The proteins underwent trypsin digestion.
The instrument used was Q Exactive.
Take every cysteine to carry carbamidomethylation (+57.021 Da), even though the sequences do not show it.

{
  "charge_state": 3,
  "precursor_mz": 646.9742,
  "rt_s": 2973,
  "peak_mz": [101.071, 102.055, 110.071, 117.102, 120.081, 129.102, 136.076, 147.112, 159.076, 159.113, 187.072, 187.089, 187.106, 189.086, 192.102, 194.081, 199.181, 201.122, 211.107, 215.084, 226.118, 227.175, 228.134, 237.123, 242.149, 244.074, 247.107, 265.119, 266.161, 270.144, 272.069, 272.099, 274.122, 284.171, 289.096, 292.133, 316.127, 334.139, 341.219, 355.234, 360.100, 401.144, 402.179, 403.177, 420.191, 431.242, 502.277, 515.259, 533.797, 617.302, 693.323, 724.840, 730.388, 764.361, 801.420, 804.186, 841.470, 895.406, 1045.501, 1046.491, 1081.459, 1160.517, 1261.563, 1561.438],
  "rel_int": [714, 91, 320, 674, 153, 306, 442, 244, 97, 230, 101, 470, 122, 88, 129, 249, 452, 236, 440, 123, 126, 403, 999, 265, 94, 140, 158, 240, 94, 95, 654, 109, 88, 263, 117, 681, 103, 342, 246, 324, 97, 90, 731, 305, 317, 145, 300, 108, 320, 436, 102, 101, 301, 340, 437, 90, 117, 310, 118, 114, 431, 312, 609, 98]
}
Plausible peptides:
1) VQYTSVTDDEALDAFHK [0.99]
Modifications: none
Precursor error: +0.0 ppm
Share of listed intensity explained: 41%
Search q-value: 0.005
Order not fixed by the main ion series: V1-Q2, Y3-V6, D9-E10
Matched peaks:
* 101.071 = Imm-Q
* 102.055 = Imm-E
* 110.071 = Imm-H
* 120.081 = Imm-F
* 129.102 = y1-H2O
* 136.076 = Imm-Y
* 147.112 = y1
* 211.107 = b2-NH3
* 228.134 = b2
* 266.161 = y2-H2O
* 284.171 = y2
* 334.139 = int DAF
* 360.100 = int DDE
* 431.242 = y3
* 502.277 = y4
* 617.302 = y5
* 730.388 = y6
* 801.420 = y7
* 1045.501 = y9
* 1160.517 = y10
* 1261.563 = y11